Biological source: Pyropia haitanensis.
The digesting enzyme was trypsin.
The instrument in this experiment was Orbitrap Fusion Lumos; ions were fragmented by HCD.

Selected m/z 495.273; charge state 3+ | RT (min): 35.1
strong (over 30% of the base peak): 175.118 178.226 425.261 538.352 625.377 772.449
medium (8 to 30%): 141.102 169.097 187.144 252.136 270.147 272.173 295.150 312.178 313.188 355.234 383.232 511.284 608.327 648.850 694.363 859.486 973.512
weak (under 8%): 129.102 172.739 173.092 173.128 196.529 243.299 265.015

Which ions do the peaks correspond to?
[(141.102, "a2"), (169.097, "b2"), (173.092, "int AT"), (175.118, "y1"), (252.136, "b3-H2O"), (270.147, "b3"), (295.150, "y2-NH3"), (312.178, "y2"), (313.188, "y5 2+"), (355.234, "a4"), (383.232, "b4"), (425.261, "y3"), (511.284, "b5"), (538.352, "y4"), (625.377, "y5"), (694.363, "b7-H2O"), (772.449, "y6"), (859.486, "y7"), (973.512, "y8")]

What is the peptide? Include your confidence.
{"PATIQNSFSLIHR": "very strong, 99%"}

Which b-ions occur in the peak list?
b2, b3, b4 and b5.

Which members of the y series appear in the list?
y1, y2, y3, y4, y5, y6, y7 and y8.